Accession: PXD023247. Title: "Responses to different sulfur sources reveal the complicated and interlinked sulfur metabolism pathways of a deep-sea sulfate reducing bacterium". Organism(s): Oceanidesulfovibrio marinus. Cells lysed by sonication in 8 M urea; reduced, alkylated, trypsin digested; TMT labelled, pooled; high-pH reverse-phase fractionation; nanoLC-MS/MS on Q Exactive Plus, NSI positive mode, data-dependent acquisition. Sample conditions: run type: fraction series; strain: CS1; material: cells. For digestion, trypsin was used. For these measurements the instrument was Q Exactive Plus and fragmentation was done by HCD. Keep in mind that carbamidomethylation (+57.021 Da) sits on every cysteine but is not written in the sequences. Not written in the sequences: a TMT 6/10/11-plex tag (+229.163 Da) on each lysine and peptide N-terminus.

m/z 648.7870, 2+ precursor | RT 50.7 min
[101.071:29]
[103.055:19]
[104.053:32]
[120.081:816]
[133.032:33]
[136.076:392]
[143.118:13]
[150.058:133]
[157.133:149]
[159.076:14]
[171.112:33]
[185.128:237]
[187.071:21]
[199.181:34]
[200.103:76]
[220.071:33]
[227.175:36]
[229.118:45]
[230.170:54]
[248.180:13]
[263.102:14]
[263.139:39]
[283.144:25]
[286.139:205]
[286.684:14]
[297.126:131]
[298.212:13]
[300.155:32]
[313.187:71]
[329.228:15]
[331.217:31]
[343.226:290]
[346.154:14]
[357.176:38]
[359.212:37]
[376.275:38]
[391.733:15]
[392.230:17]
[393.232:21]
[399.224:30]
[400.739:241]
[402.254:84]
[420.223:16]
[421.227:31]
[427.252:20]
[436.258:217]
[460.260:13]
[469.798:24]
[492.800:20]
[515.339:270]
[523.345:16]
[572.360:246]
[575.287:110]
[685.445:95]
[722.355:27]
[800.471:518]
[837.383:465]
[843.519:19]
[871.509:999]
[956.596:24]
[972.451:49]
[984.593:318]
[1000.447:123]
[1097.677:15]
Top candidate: ETDFDYFM
ID confidence: very strong
Modifications: only the fixed ones
Monoisotopic mass: 1295.5583 Da
Matched intensity: 33%
Bond coverage: 7 of 7
Protein: Alpha-1,4-glucan:maltose-1-phosphate maltosyltransferase (glgE, A0ABX6NFE2)
Position in protein: 657-664
Stretches of unproven order: none
Labelled peaks:
- imm M, 104.053
- imm F, 120.081
- imm Y, 136.076
- y1, 150.058
- tag ion, 230.170
- y2, 297.126
- a1, 331.217
- b1, 359.212
- b2, 460.260
- b3, 575.287
- b4, 722.355
- b5, 837.383
- a6, 972.451
- b6, 1000.447